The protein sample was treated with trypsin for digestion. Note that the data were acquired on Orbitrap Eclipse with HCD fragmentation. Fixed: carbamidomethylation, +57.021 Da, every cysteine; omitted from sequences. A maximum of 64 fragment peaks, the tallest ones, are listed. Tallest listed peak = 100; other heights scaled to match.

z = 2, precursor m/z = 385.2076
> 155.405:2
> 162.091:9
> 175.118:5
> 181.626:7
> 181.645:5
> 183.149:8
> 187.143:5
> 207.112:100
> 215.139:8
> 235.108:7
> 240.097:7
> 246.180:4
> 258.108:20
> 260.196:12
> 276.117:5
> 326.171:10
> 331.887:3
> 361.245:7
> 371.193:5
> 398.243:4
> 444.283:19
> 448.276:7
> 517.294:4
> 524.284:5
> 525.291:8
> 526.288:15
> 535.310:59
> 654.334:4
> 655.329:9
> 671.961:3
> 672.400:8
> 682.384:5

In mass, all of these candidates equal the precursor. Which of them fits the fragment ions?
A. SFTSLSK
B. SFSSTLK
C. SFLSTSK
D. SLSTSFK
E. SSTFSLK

SFSSTLK, candidate B.

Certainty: very high
Assignments: 260.196 y2 | 361.245 y3 | 448.276 y4 | 535.310 y5 | 682.384 y6 | 235.108 b2 | 517.294 y5-H2O | 207.112 a2 | 187.143 internal-TL-CO | 215.139 internal-TL | 258.108 internal-SST-H2O | 276.117 internal-SST